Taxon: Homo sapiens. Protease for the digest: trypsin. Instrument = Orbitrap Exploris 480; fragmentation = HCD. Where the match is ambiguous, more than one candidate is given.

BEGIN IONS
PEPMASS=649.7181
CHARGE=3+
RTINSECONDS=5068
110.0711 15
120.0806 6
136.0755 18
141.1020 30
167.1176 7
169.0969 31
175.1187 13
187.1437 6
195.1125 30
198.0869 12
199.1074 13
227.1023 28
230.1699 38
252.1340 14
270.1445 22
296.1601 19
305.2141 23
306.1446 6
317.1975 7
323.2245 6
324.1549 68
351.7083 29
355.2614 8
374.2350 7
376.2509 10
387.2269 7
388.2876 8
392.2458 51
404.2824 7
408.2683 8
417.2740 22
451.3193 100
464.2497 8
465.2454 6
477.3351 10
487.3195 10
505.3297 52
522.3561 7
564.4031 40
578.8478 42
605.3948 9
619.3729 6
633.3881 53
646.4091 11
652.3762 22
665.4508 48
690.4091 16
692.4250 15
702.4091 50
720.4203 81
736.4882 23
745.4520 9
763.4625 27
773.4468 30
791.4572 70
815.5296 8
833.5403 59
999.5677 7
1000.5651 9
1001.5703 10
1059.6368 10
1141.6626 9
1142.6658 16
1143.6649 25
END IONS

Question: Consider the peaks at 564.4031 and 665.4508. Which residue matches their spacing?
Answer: Measured gap 101.0477 versus residue mass 101.0477: a match to threonine (T).

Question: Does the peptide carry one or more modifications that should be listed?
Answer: Yes, list a TMTpro tag on the N-terminus and a TMTpro tag on K13.

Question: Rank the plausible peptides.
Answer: [TMTpro]-SIQSAPPEPATLK[TMTpro], probability 0.99

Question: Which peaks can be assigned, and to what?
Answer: 141.10 is int(AP-CO); 167.12 is int(PP-CO); 169.10 is int(AP); 195.11 is int(PP); 199.11 is int(PE-CO); 227.10 is int(PE); 252.13 is int(PAT-H2O); 270.14 is int(PAT); 305.21 is intact tag; 306.14 is int(PPE-H2O); 324.15 is int(PPE); 392.25 is b1; 408.27 is y5-H2O++; 417.27 is y5++; 451.32 is y1; 477.34 is a2; 487.32 is b2-H2O; 505.33 is b2; 564.40 is y2; 578.85 is y8++; 605.39 is a3; 633.39 is b3; 665.45 is y3; 692.43 is a4; 702.41 is b4-H2O; 720.42 is b4; 736.49 is y4; 763.46 is a5; 773.45 is b5-H2O; 791.46 is b5; 815.53 is y5-H2O; 833.54 is y5; 1059.64 is y7

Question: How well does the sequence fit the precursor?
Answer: A theoretical m/z of 649.7184 puts the error at -0.5 ppm.